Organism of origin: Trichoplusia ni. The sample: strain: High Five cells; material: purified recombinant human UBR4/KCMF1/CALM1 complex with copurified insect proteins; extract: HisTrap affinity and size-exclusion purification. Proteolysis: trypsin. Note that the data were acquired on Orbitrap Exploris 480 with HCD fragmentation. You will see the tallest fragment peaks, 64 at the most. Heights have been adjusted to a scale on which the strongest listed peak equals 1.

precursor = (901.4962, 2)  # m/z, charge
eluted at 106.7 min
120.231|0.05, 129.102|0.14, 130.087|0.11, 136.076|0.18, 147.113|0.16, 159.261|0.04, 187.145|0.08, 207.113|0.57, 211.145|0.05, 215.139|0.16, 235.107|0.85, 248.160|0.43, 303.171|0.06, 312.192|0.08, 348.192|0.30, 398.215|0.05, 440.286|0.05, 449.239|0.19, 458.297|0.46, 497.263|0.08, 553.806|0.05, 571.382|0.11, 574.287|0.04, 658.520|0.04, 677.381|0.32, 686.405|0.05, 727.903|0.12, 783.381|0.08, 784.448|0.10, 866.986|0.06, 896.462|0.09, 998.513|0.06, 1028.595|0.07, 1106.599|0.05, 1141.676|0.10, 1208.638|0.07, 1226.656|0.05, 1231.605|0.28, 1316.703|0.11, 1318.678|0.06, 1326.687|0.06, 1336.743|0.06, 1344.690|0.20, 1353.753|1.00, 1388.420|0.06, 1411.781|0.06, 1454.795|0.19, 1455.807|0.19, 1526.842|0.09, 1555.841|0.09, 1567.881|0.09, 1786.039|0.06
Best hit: AYLTPDLWRDIPLTK
Reliability: 99%
Modified residues: none
Monoisotopic mass: 1800.9774 Da
Mass error: +0.2 ppm
Source protein: Small ribosomal subunit protein uS5 (LOC113507345, A0A7E5WYR8)
Residues: 239-253
Peak identities: y1+ (147.113); y2+ (248.160); y4+ (458.297); y5+ (571.382); y6+ (686.405); y8+ (1028.595); y9+ (1141.676); y11+ (1353.753); y11++ (677.381); y12+ (1454.795); y12++ (727.903); y13+ (1567.881); y13++ (784.448); b2+ (235.107); b3+ (348.192); b4+ (449.239); b10+ (1231.605); b11+ (1344.690); y1-H2O+ (129.102); y1-NH3+ (130.087); y4-H2O+ (440.286); b11-H2O+ (1326.687); a2+ (207.113); a11+ (1316.703); int(LT-CO) (187.145); int(IP) (211.145); int(LT) (215.139); int(LTP) (312.192); int(PDLWRD) (783.381); imm Y (136.076); y12+ iso1 (1455.807)